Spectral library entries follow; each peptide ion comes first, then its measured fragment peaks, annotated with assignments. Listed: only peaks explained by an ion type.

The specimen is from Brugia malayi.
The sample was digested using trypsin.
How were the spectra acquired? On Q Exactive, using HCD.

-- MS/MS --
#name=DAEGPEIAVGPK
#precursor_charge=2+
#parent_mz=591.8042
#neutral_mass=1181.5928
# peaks
102.05 (I=29) immonium E
127.09 (I=24) GP-CO internal
129.10 (I=22) y1-H2O
130.09 (I=7) y1-NH3
147.11 (I=10) y1
155.08 (I=23) GP internal
159.08 (I=100) a2
169.06 (I=8) b2-H2O
187.07 (I=67) b2
199.11 (I=11) PE-CO internal
226.15 (I=7) y2-H2O
227.10 (I=38) PE internal
244.16 (I=22) y2
266.11 (I=8) EGP-H2O internal
284.12 (I=16) EGP internal
301.19 (I=58) y3
316.11 (I=11) b3
340.19 (I=9) PEI internal
400.25 (I=24) y4
405.74 (I=18) y8++
471.29 (I=36) y5
584.37 (I=23) y6
713.42 (I=14) y7
810.47 (I=39) y8
867.49 (I=62) y9
996.53 (I=11) y10
Reliability: very high, 99%

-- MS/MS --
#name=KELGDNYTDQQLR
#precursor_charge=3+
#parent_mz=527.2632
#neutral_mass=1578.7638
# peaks
101.07 (I=10) immonium Q
102.05 (I=8) immonium E
136.08 (I=100) immonium Y
158.09 (I=13) y1-NH3
175.12 (I=32) y1
189.09 (I=6) TD-CO internal
199.07 (I=6) TD-H2O internal
217.08 (I=9) TD internal
230.08 (I=8) DN internal
240.13 (I=10) b2-H2O
288.20 (I=9) y2
416.26 (I=9) y3
521.26 (I=7) prec-H2O+++
544.32 (I=28) y4
640.29 (I=7) b6-NH3
657.32 (I=17) b6
659.34 (I=33) y5
760.39 (I=26) y6
820.38 (I=7) b7
Reliability: very high, 99%

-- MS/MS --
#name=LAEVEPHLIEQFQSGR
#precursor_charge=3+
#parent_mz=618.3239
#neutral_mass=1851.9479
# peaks
102.06 (I=20) immonium E
110.07 (I=70) immonium H
120.08 (I=47) immonium F
157.13 (I=87) a2
158.09 (I=11) y1-NH3
173.09 (I=13) AE-CO internal
175.12 (I=16) y1
185.13 (I=64) b2
201.09 (I=31) AE internal
201.12 (I=27) EV-CO internal
207.12 (I=26) PH-CO internal
223.16 (I=20) HL-CO internal
229.12 (I=12) EV internal
235.12 (I=100) PH internal
251.15 (I=16) HL internal
314.17 (I=15) b3
319.17 (I=10) y3
348.20 (I=12) PHL internal
447.23 (I=14) y4
594.30 (I=17) y5
607.82 (I=15) y10++
656.34 (I=36) y11++
722.36 (I=19) y6
770.40 (I=15) y13++
825.92 (I=17) y14-H2O++
826.41 (I=19) y14-NH3++
834.92 (I=43) y14++
851.40 (I=32) y7
870.44 (I=35) y15++
964.48 (I=40) y8
1077.57 (I=34) y9
1311.68 (I=12) y11
Reliability: very high, 99%

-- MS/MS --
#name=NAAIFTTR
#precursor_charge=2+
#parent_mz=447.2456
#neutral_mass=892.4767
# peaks
112.09 (I=11) immonium R-NH3
120.08 (I=100) immonium F
158.09 (I=62) a2
169.06 (I=13) b2-NH3
175.12 (I=49) y1
186.09 (I=29) b2
257.12 (I=17) b3
377.21 (I=11) y3
524.28 (I=46) y4
637.36 (I=31) y5
708.40 (I=41) y6
Reliability: very high, 99%

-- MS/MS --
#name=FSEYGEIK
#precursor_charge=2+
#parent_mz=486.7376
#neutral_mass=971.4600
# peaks
102.06 (I=7) immonium E
120.08 (I=100) immonium F
129.10 (I=13) y1-H2O
130.09 (I=14) y1-NH3
136.08 (I=20) immonium Y
147.11 (I=14) y1
187.07 (I=6) GE internal
189.09 (I=3) SE-CO internal
207.11 (I=12) a2
215.14 (I=5) EI-CO internal
217.08 (I=3) SE internal
217.10 (I=4) b2-H2O
221.09 (I=6) YG internal
235.11 (I=4) b2
243.13 (I=4) EI internal
260.20 (I=9) y2
350.13 (I=7) EYG internal
446.26 (I=4) y4
609.32 (I=6) y5
738.36 (I=10) y6
825.40 (I=12) y7
Reliability: very high, 99%